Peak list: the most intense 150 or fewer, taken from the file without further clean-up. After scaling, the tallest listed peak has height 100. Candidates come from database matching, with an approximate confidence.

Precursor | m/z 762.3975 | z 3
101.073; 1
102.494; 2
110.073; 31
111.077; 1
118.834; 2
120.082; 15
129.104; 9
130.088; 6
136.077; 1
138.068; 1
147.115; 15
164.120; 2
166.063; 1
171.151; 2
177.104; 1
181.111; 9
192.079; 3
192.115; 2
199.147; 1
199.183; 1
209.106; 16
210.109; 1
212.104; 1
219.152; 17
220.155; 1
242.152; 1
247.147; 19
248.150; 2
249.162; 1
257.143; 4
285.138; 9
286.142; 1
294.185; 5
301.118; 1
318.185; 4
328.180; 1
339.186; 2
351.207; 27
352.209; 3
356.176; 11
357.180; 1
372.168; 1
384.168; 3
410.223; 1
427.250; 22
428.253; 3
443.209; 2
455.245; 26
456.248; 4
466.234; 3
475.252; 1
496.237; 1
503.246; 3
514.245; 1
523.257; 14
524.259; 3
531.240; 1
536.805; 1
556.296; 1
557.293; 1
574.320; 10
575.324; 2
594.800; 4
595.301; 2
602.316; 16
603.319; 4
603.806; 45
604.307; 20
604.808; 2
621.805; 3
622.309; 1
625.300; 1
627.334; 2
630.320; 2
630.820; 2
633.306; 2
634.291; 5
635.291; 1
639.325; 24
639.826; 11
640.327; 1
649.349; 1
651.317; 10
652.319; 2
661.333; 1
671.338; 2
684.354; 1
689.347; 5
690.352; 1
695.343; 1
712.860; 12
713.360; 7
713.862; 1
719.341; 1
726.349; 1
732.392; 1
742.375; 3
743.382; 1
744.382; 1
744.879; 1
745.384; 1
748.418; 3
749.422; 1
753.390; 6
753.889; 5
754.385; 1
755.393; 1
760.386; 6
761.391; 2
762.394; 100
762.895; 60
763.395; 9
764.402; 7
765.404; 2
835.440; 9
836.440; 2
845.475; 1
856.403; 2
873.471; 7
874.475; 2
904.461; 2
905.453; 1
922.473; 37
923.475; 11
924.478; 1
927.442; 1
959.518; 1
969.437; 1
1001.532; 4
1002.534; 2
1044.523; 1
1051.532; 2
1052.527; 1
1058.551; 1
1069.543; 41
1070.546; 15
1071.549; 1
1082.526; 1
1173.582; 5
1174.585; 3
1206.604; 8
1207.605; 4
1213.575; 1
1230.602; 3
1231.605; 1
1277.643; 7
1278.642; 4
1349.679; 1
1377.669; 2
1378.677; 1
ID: unassigned
Precursor neutral mass: 2284.171 Da

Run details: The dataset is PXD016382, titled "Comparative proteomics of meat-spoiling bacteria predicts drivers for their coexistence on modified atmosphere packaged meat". Sample details: material: bacterial cells; medium: meat simulation medium; time: exponential growth phase. The digesting enzyme was trypsin. Which instrument and fragmentation? Q Exactive HF-X and HCD.